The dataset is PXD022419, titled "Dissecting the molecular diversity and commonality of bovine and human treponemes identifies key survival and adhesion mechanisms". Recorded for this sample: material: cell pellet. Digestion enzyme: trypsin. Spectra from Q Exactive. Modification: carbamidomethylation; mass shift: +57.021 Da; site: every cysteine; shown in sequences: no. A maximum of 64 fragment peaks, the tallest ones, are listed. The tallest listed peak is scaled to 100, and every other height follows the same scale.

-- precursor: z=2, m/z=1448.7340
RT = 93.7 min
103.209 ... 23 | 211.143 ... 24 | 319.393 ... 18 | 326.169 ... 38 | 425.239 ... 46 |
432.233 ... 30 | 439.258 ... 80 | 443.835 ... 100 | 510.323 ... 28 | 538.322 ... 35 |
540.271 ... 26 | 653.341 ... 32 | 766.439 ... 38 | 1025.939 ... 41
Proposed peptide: LPVEVIDIPSIMSDELDSYVGSTFAAK [0.60]
Identified fragments: 439.258: b4; 425.239: internal PVEV; 766.439: b7; 326.169: internal PVE; 538.322: b5; 211.143: b2